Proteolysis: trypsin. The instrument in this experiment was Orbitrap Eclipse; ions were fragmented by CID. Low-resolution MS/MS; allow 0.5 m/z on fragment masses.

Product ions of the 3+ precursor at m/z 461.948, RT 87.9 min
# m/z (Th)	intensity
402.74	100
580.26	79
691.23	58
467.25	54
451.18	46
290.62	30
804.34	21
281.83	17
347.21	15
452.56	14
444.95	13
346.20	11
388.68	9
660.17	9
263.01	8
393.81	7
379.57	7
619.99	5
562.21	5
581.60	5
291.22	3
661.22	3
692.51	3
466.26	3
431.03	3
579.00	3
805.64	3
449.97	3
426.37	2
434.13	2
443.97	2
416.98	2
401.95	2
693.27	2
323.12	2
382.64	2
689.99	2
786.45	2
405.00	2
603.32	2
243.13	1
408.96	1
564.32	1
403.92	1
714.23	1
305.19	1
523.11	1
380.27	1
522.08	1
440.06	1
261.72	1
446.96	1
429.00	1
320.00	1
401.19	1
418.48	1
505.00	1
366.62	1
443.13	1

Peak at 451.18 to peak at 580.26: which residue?
Observed difference: 129.08. Matching residue: glutamate (E). Residue mass: 129.04.

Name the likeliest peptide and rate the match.
  (+304.21)-VSEALEK(+304.21) (confidence 0.90)
  (+304.21)-SLADIEK(+304.21) (confidence 0.05)

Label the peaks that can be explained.
290.62: y2(2+)
346.20: b4(2+)
347.21: y3(2+)
393.81: b5-18(2+)
402.74: b5(2+)
434.13: y1-17
451.18: y1
467.25: b6(2+)
562.21: y2-18
580.26: y2
691.23: b4
804.34: b5

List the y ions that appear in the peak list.
y1, y2 and y3.

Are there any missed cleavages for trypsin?
No.

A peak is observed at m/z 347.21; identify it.
The signal at m/z 347.21 corresponds to y3(2+), namely the last 3 residues (LEK), charge 2+.